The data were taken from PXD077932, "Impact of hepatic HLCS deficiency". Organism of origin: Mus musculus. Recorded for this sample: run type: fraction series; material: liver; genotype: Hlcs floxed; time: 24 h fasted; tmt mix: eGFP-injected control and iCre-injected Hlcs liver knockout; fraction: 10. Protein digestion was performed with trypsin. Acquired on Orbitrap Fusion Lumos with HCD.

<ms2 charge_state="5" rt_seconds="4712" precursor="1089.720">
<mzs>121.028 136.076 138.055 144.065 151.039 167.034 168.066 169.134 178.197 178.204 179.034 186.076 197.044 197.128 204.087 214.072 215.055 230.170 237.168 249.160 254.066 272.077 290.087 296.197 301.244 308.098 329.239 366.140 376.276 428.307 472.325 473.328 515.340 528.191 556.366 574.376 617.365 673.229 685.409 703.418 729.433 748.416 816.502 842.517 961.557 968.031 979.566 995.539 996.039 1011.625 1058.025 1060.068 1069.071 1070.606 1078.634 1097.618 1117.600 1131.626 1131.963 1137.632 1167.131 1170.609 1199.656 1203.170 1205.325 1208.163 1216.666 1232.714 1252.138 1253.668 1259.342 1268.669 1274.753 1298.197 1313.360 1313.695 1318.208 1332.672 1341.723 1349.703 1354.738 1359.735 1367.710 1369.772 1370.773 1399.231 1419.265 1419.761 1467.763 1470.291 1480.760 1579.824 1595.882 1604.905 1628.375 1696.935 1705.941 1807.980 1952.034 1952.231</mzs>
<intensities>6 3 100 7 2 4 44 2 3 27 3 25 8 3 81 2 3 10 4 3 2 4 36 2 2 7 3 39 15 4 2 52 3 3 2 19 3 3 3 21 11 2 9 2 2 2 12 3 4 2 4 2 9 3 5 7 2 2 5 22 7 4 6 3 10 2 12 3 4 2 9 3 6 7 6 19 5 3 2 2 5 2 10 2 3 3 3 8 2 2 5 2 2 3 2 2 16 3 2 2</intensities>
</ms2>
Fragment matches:
136.076  imm Y
138.055  ox HexNAc fragment
144.065  ox HexNAc fragment
168.066  ox HexNAc-2H2O
169.134  internal PV-28
186.076  ox HexNAc-H2O
197.128  internal PV
204.087  ox HexNAc
230.170  whole tag
237.168  y2^2
290.087  ox NeuGc-H2O
296.197  internal PVV
301.244  a1
308.098  ox NeuGc
329.239  b1
366.140  ox HexHexNAc
376.276  y1
428.307  b2
473.328  y2
515.340  b3
528.191  ox Hex2HexNAc
556.366  y3-18
574.376  y3
685.409  y4-18
703.418  y4
729.433  b5
816.502  y5
842.517  b6
961.557  y6-18
979.566  y6
1078.634  y7
1131.626  y17-17^2
1137.632  Y1^3
1205.325  Y2^3
1232.714  b9
1259.342  Y3^3
1274.753  y9
1313.360  Y4^3
1313.695  Y4^3+i
1359.735  b22-17^2
1705.941  Y1^2
Suggested sequence: [+229.1629]-VVSVDISFRPLN[+2236.7623]ETFPVVYIETPK[+229.1629] (good, 90%)
Modified residues: a TMT 6/10/11-plex tag on the N-terminus, an N-glycan of composition HexNAc4Hex5NeuGc2 on N12 and a TMT 6/10/11-plex tag on K24; Molecular formula: C229[13C]8H377N37[15N]2O104; Theoretical neutral mass: 5443.5620 Da; Explained intensity: 72%; Bonds covered: 14 of 23; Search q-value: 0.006; Measured neutral mass: 5443.564 Da; Order not fixed by the main ion series: V4-D5, S7-R9, P10-F15, P16-V17